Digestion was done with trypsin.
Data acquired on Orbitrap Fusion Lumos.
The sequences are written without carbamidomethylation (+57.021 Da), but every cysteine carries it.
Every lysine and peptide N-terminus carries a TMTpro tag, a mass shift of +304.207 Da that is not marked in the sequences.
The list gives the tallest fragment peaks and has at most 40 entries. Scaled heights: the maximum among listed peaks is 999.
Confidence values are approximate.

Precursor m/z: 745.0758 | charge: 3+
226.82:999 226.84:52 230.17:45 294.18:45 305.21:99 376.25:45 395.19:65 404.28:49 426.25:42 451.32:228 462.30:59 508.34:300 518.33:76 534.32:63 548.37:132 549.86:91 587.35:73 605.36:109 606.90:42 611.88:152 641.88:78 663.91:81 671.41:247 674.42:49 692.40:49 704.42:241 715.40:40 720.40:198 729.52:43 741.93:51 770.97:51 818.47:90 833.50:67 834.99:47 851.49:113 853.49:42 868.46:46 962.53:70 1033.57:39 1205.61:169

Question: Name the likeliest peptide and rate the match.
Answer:
#1 ATGWLEADGPLFYGK (99%)

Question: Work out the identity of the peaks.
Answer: 451.32 -> y1; 508.34 -> y2; 671.41 -> y3; 818.47 -> y4; 376.25 -> b1; 534.32 -> b3; 720.40 -> b4; 962.53 -> b6; 1033.57 -> b7; 1205.61 -> b9; 692.40 -> a4; 305.21 -> tag ion

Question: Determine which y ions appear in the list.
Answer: y1, y2, y3 and y4.

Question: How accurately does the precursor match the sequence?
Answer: The calculated m/z equals 745.0765; accordingly, the error equals -0.9 ppm.

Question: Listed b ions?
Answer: b1, b3, b4, b6, b7 and b9.